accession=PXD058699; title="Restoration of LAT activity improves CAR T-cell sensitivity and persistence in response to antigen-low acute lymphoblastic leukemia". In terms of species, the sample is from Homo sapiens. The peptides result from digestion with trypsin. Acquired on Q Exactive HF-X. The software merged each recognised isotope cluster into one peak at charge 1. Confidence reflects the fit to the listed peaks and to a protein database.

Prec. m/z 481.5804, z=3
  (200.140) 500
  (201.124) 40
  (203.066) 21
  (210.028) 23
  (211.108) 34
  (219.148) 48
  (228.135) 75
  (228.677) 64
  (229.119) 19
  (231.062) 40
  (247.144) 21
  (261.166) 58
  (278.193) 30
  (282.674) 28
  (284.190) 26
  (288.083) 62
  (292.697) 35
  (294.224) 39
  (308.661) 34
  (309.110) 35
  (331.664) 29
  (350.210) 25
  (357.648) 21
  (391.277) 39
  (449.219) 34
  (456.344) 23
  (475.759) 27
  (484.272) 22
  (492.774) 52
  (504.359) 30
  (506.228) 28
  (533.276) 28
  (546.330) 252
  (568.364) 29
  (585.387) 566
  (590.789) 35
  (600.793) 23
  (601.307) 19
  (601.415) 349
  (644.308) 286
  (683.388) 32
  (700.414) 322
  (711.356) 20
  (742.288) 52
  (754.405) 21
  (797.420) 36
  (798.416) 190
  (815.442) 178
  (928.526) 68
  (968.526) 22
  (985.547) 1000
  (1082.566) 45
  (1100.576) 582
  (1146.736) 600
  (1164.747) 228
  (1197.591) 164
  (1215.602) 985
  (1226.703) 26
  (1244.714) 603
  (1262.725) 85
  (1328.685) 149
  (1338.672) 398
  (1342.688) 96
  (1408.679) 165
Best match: NLDDGIDDER(+6)LR(+6) - very strong, 99%
Modifications: a heavy SILAC label on R10 and a heavy SILAC label on R12
Chemical formula: C45[13C]12H95N19O24
Precursor mass error: -0.4 ppm
Cleavages seen: 10 of 11
Stretches of unproven order: L11-R12
Interpreted peaks: a2 (200.140); internal LD-28 (201.124); internal DD-28 (203.066); b2-17 (211.108); b2 (228.135); y3^2 (228.677); internal LD (229.119); internal DD (231.062); y4-18^2 (284.190); internal DDG (288.083); y2 (294.224); y3 (456.344); y8-18^2 (484.272); y4-17 (568.364); y4 (585.387); y5-17 (683.388); y5 (700.414); y6-17 (798.416); y6 (815.442); y7 (928.526); y8-17 (968.526); y8 (985.547); y9-18 (1082.566); y9 (1100.576); y10-18 (1197.591); y10 (1215.602); y11 (1328.685)